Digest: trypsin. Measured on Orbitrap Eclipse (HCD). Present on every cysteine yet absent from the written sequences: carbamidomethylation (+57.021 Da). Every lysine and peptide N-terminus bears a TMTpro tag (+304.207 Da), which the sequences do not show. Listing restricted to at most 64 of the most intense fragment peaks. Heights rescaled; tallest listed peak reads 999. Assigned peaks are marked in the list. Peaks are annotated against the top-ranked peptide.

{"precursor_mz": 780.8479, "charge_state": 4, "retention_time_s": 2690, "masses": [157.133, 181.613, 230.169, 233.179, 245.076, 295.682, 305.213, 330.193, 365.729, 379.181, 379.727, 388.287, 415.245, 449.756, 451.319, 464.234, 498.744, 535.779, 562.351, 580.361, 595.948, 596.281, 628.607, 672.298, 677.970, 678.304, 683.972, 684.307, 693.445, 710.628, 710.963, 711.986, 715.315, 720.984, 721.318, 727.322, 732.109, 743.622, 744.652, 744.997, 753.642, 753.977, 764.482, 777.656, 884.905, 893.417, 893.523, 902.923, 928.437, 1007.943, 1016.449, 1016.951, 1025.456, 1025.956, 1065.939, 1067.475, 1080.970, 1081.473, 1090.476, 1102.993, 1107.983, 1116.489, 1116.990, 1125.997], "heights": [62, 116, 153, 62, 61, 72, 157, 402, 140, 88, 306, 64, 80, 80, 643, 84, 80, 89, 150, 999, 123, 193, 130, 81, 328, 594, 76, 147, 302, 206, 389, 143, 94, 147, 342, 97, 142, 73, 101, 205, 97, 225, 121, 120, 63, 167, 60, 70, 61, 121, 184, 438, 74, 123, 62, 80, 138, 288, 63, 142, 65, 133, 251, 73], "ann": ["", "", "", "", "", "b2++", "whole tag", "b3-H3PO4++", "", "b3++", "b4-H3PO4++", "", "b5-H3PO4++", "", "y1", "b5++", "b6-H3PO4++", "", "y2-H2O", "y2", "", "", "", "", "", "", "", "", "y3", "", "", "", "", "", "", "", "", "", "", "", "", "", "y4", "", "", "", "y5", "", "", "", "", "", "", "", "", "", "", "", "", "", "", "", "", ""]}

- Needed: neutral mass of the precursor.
  Evaluating 4 × (m/z − 1.00728) gives 3119.362 Da.

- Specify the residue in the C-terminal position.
  K, lysine.

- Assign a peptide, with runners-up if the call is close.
  #1 RES(ph)VAS(ph)GDDRAEEDMDEAIEK - 99%

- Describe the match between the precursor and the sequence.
  The computed m/z is 780.8486; the error is therefore -0.9 ppm.

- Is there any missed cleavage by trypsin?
  Cleavage did not occur after R1 and R10; the total is 2.